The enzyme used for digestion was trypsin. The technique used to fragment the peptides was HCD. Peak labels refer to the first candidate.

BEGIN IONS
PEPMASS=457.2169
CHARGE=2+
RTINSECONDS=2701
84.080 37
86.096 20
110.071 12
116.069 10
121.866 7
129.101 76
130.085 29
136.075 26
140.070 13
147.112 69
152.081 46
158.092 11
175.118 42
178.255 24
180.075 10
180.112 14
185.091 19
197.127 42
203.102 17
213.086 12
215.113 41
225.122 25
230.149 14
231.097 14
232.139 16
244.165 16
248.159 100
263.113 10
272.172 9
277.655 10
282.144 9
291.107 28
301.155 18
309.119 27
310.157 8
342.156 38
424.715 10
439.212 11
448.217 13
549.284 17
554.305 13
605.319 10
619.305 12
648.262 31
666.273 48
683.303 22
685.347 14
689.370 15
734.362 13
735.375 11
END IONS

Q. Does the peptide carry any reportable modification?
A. Yes. Reportable: acetylation on the N-terminus.

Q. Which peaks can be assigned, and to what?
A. 248.159 = y(2); 129.101 = y(1)-H2O; 147.112 = y(1); 666.273 = b(5); 152.081 = a(1); 84.080 = imm. K-NH3; 648.262 = b(5)-H2O; 130.085 = y(1)-NH3; 291.107 = b(2)-H2O; 309.119 = b(2); 86.096 = imm. L/I; 230.149 = y(2)-H2O; 734.362 = y(6); 448.217 = precursor-H2O^2; 110.071 = imm. H; 180.075 = b(1); 605.319 = y(5)

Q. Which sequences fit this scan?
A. [+42.0106]-HEEIDTK, 0.90

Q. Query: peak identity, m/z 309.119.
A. At m/z 309.119 the ion is b(2), which denotes the first 2 residues (HE), charge 1+.

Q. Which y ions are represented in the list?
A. y1, y2, y5 and y6.

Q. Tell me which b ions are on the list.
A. b1, b2 and b5.